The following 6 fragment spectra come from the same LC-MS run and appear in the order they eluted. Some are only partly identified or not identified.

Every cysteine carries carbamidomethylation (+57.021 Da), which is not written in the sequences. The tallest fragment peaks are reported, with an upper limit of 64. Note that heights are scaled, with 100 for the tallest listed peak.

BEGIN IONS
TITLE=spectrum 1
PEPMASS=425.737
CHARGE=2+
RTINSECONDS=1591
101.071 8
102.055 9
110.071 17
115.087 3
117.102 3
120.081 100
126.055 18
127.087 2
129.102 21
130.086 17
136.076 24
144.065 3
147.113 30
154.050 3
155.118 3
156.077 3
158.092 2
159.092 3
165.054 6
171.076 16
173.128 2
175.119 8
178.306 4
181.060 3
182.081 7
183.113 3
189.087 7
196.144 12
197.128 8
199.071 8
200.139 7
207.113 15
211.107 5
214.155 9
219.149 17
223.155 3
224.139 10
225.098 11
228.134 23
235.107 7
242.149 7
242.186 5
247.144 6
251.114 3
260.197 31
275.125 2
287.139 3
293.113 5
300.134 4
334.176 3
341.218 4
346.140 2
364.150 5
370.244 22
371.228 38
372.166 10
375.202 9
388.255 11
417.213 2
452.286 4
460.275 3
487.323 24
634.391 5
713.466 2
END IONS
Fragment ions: y1 +K = 147.113, y2 +L = 260.197, y3 +Q = 388.255, y4 +V = 487.323, y5 +F = 634.391, b3 +ESF = 364.150, y1-H2O = 129.102, y1-NH3 = 130.086, y2-H2O = 242.186, y3-H2O = 370.244, y3-NH3 = 371.228, b2-H2O = 199.071, b3-H2O = 346.140, a1 = 102.055, a2 = 189.087, VQ-CO internal = 200.139, SF-CO internal = 207.113, QL-CO internal = 214.155, FV-CO internal = 219.149, VQ internal = 228.134, SF internal = 235.107, QL internal = 242.149, FV internal = 247.144, SFV internal = 334.176, VQL internal = 341.218, FVQ internal = 375.202, imm Q = 101.071, imm F = 120.081
Matches:
1. ESFVQLK [0.90]
Formula: C39H63N9O12 | Explained intensity: 67%

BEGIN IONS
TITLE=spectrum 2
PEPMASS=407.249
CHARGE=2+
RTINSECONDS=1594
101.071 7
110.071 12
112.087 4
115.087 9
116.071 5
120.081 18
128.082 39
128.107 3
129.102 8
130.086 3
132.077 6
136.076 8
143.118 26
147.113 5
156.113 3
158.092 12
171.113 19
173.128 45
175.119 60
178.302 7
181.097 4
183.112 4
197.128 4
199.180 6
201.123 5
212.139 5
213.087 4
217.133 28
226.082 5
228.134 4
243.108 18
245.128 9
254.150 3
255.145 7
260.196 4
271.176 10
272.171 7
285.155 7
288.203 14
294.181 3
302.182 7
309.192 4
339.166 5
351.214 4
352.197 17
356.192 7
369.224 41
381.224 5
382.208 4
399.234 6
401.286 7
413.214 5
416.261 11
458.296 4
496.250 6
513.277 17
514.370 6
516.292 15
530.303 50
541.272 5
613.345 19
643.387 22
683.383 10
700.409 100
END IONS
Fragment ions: y1 +R = 175.119, y2 +L = 288.203, y3 +Q = 416.261, y4 +N = 530.303, y5 +L = 643.387, y6 +G = 700.409, b2 +LG = 171.113, y1-NH3 = 158.092, y2-NH3 = 271.176, y3-NH3 = 399.234, y4-NH3 = 513.277, y6-NH3 = 683.383, a2 = 143.118, LN internal = 228.134, NQ internal = 243.108, GLN internal = 285.155, LNQ internal = 356.192, GLNQ internal = 413.214, imm Q = 101.071, imm R-NH3 = 112.087
Matches:
1. LGLNQLR [0.99]
Formula: C35H64N12O10 | Explained intensity: 49%

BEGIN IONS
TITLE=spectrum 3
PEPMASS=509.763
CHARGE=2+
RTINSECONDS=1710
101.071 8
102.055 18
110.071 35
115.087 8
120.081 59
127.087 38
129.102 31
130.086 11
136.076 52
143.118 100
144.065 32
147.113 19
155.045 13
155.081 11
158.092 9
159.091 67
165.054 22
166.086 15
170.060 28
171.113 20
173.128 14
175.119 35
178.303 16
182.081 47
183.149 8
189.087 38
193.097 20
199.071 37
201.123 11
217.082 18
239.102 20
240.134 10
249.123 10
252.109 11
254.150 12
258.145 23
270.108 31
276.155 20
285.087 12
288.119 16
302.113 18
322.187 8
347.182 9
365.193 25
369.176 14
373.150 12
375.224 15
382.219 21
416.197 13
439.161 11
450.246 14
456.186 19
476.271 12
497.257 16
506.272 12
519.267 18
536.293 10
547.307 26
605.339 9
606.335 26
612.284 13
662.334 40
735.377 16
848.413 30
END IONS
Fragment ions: y1 +K = 147.113, y2 +E = 276.155, y3 +V = 375.224, y4 +T = 476.271, y5 +A = 547.307, y6 +D = 662.334, y7 +W = 848.413, b2 +AV = 171.113, y1-H2O = 129.102, y1-NH3 = 130.086, y2-H2O = 258.145, y7-NH3^2 = 416.197, a2 = 143.118, DAT-H2O internal = 270.108, DAT internal = 288.119, WDA internal = 373.150, imm E = 102.055, imm W = 159.091
Matches:
1. AVWDATVEK [0.99]
Formula: C46H71N11O15 | Explained intensity: 36%

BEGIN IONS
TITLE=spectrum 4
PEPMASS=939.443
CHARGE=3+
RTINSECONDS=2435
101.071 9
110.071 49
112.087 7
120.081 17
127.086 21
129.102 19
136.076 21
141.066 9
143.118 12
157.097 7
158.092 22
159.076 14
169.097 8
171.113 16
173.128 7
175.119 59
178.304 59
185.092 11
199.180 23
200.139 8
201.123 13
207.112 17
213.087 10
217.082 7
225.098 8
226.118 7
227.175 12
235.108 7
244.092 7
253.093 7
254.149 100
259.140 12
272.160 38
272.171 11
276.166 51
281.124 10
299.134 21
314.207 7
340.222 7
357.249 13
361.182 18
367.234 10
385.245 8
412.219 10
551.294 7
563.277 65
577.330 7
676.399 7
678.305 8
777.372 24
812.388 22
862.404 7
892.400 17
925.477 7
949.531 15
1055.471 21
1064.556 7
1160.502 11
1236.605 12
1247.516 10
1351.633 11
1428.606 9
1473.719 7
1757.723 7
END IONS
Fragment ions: y1 +R = 175.119, y2 +T = 276.166, y5 +SAE = 563.277, y6 +D = 678.305, y7 +V = 777.372, y8 +D = 892.400, b2 +AS = 159.076, b3 +L = 272.160, b4 +I = 385.245, y1-NH3 = 158.092, y2-NH3 = 259.140, b2-H2O = 141.066, b3-H2O = 254.149, b4-H2O = 367.234, a4 = 357.249, PS-CO internal = 157.097, SL-CO internal = 173.128, PS internal = 185.092, LI-CO internal = 199.180, SL internal = 201.123, LI internal = 227.175, DQ internal = 244.092, PSN-H2O internal = 281.124, PSN internal = 299.134, SLI internal = 314.207, LPSN internal = 412.219, imm Q = 101.071, imm R-NH3 = 112.087
Matches:
1. ASLILPSNIREDQDQEDDVDSAETR [0.90]
Formula: C114H186N34O49 | Explained intensity: 55%

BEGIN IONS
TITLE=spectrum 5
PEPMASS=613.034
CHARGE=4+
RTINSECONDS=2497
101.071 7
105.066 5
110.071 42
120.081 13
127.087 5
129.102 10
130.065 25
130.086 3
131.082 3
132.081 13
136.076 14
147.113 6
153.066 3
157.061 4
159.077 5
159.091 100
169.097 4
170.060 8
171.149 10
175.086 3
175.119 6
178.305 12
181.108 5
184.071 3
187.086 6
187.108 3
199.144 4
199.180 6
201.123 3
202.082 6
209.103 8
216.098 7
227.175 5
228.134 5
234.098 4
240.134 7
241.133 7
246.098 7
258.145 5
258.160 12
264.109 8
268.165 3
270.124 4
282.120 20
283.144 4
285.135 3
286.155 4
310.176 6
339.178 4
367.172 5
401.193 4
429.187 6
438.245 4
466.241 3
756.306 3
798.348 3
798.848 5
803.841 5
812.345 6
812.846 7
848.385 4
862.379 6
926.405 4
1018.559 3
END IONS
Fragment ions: none made
Matches: unidentified

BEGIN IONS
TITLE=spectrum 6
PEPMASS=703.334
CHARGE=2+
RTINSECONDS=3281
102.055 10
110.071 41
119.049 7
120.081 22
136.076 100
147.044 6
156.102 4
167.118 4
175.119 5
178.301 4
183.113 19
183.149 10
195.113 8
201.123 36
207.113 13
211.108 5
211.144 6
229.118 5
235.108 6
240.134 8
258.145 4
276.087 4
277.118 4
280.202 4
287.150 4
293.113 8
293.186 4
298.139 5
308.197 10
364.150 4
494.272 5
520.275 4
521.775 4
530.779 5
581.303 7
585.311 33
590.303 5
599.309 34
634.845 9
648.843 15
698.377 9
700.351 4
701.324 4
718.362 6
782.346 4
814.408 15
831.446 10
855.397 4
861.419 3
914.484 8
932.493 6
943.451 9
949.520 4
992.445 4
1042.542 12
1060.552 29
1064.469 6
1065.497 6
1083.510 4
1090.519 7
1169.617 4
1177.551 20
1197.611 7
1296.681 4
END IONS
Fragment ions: y6 = 814.408, y7 +E = 943.451, y8 +F = 1090.519, y9 +S = 1177.551, b2 +EV = 229.118, b2-H2O = 211.108, b3-H2O = 298.139, b8-H2O = 992.445, a1 = 102.055, a2 = 201.123, SFE internal = 364.150, imm F = 120.081, imm Y = 136.076
Matches:
1. EVSFEFRDTYL [0.85]
Formula: C65H92N14O21 | Explained intensity: 36%

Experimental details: The sample originates from Scylla paramamosain. Protease: trypsin. The fragmentation method was HCD, and the measurements were made on Orbitrap Fusion Lumos.